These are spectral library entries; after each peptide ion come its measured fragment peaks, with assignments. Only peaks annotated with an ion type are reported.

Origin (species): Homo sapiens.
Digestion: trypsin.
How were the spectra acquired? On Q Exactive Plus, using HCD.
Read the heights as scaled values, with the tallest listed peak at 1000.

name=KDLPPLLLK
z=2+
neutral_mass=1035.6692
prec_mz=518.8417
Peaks
86.0968: 1000 "imm(L/I)", 84.0812: 545 "imm(K-NH3)", 129.1021: 440 "y1-H2O", 680.4691: 181 "y6"
147.1124: 177 "y1", 130.0861: 90 "y1-NH3", 226.1183: 79 "b2-H2O", 260.1973: 72 "y2"
908.5839: 62 "y8", 101.1075: 60 "a1", 227.1019: 58 "b2-NH3", 357.2124: 50 "b3"
244.1285: 47 "b2", 793.5472: 39 "y7", 583.4171: 34 "y5"
Confidence: 99%

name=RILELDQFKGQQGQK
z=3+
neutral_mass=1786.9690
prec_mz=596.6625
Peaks
129.1021: 1000 "y1-H2O", 740.4302: 427 "b6", 645.3289: 378 "y6", 199.1800: 369 "internal IL-CO"
147.1124: 291 "y1", 130.0861: 254 "y1-NH3", 868.4866: 190 "b7", 512.3184: 182 "b4"
1015.5542: 170 "b8", 773.4266: 167 "y7", 625.4017: 154 "b5", 227.1751: 119 "internal IL"
332.1921: 98 "y3", 258.1438: 88 "y2-NH3", 590.9889: 76 "prec-NH3+++", 987.5578: 75 "a8"
920.4891: 72 "y8", 383.2753: 70 "b3", 628.3073: 65 "y6-NH3", 229.1183: 65 "internal LD"
186.0874: 63 "internal GQ", 516.2687: 58 "y9-NH3++", 127.0865: 53 "b2-NH3++", 244.0924: 30 "internal DQ"
Confidence: 99%